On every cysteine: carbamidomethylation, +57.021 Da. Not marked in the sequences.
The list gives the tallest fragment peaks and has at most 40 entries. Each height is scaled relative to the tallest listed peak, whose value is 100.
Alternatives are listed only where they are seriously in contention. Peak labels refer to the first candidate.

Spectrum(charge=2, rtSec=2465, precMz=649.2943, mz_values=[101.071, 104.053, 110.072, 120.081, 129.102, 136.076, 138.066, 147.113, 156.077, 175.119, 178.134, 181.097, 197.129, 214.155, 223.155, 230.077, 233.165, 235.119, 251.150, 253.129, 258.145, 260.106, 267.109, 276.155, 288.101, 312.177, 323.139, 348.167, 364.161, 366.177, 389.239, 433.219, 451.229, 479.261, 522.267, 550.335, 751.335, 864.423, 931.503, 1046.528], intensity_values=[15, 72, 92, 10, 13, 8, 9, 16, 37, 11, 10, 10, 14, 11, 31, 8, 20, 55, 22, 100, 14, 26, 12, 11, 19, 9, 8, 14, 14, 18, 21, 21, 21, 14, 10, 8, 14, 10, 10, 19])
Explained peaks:
156.077,y1+
253.129,y2+
451.229,y4+
522.267,y5+
751.335,y7+
864.423,y8+
138.066,y1-H2O+
235.119,y2-H2O+
433.219,y4-H2O+
288.101,b3-H2O+
230.077,int. DN
260.106,int. MQ
101.071,Q immonium
104.053,M immonium
110.072,H immonium
Possible sequences:
* SSMQIDNAPTPH (99%)
Modifications: none | Molecular formula: C53H84N16O20S | Calculated mass: 1296.5769 Da | Explained intensity: 59% | Bonds covered: 6 of 11 | Organism: Saccharomyces cerevisiae | Measured neutral mass: 1296.574 Da | Residues whose order the peaks leave open: S1-Q4, D6-N7, P9-T10

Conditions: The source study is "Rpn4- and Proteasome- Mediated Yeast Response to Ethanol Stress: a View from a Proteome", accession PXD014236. Species sampled: Saccharomyces cerevisiae. The sample: medium: YPD. The peptides come from proteins digested with trypsin. Run on Q Exactive HF.